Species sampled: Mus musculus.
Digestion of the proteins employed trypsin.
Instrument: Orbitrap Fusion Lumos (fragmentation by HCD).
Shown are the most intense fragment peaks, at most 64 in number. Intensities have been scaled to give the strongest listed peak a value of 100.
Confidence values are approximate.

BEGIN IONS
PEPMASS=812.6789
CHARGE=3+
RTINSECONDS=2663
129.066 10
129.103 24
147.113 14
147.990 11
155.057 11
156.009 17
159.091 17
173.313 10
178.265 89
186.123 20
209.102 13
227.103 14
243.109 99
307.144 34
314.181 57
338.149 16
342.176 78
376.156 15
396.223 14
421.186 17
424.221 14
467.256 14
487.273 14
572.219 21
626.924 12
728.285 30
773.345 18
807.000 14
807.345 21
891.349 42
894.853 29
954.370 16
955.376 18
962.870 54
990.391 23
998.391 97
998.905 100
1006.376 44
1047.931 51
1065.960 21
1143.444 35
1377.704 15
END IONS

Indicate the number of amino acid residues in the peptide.
It has 20 residues.

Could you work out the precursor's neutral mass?
2435.015 Da, i.e. (m/z − 1.00728) × 3.

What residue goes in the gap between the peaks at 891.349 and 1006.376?
The residue matching the gap of 115.027 is aspartate (D), residue mass 115.027.

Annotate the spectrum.
b2: 129.066
y1-18: 129.103
y1: 147.113
imm W: 159.091
int(AH): 209.102
b3: 243.109
y2: 307.144
a4: 314.181
int(AHE): 338.149
b4: 342.176
y3: 421.186
b5-17: 424.221
y8^2+: 572.219
y5: 728.285
b14^2+: 773.345
parent-17^3+: 807.000
y6: 891.349
y14-17^2+: 954.370
y14^2+: 962.870
y15^2+: 998.391
y7: 1006.376
y16^2+: 1047.931
y8: 1143.444

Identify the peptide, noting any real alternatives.
GANVVAHEQNSWHDYC(cam)FNC(cam)K 0.99